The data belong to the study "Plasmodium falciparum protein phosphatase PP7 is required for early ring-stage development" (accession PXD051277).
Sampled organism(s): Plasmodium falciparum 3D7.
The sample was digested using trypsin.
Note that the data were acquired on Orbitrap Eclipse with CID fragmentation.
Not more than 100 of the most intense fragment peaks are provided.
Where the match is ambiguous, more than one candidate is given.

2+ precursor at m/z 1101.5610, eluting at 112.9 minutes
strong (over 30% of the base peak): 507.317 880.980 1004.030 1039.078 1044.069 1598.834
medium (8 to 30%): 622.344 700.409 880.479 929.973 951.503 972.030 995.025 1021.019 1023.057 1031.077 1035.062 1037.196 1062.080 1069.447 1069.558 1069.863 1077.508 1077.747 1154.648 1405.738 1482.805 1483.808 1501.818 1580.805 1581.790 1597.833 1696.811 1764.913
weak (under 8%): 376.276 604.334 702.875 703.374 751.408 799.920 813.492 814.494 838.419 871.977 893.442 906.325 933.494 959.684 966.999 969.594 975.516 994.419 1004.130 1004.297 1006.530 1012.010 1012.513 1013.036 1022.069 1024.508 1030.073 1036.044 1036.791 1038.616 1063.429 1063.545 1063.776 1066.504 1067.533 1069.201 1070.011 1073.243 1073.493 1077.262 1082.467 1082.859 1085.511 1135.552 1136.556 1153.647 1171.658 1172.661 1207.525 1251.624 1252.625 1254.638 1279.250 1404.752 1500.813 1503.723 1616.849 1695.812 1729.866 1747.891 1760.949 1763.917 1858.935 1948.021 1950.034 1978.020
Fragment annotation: 376.276 is y1 +K(tmt); 507.317 is y2 +M; 622.344 is y3 +D; 838.419 is y5 +TD; 951.503 is y6 +L; 700.409 is b4; 813.492 is b5 +I; 969.594 is b6 +R; 1251.624 is b8 +S(ph)D; 1695.812 is b12; 604.334 is y3-H2O; 933.494 is y6-H2O; 1135.552 is y8-H3PO4; 702.875 is y10-H3PO4^2; 880.479 is y13-H3PO4^2; 1038.616 is b7-H3PO4; 1153.647 is b8-H3PO4; 1482.805 is b11-H3PO4; 1597.833 is b12-H3PO4; 814.494 is b5 isotope; 1136.556 is y8-H3PO4 isotope; 1252.625 is b8 isotope
Putative IDs:
1. (tmt)-DIIEIRS(ph)DLTDDMK(tmt) (confidence 0.99)
Modified residues: a TMT 6/10/11-plex tag on the N-terminus, phosphorylation on S7 and a TMT 6/10/11-plex tag on K14
Source protein: SNF2 helicase, putative (PF3D7_0624600, C6KT82)
Protein positions: 2109-2122
Stretches of unproven order: D1-E4, S7-D8, T10-D11